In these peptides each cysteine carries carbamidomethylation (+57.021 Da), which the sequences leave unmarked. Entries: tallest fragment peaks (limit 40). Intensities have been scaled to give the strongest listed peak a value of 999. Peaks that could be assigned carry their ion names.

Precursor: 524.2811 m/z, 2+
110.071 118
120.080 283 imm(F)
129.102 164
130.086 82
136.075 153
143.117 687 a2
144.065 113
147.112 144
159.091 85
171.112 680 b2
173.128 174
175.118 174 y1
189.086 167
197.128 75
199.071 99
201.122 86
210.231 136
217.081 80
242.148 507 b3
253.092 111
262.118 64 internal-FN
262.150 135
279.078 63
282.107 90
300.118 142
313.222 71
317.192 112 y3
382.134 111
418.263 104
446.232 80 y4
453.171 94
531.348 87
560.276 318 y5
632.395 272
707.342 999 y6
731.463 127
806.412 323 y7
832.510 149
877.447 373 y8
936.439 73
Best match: GLAVFNEAAR, 0.99
Mods: none; Bond coverage: 7 of 9; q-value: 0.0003; Stretches of unproven order: G1-L2

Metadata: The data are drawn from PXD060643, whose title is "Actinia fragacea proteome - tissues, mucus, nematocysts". The sample derives from Actinia fragacea. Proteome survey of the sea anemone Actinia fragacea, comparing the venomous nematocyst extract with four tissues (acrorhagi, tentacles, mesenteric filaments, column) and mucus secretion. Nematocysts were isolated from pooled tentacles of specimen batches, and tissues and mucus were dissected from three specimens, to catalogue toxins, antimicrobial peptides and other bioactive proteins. Proteins were proteolysed with trypsin. Recorded with HCD fragmentation (instrument: Q Exactive HF).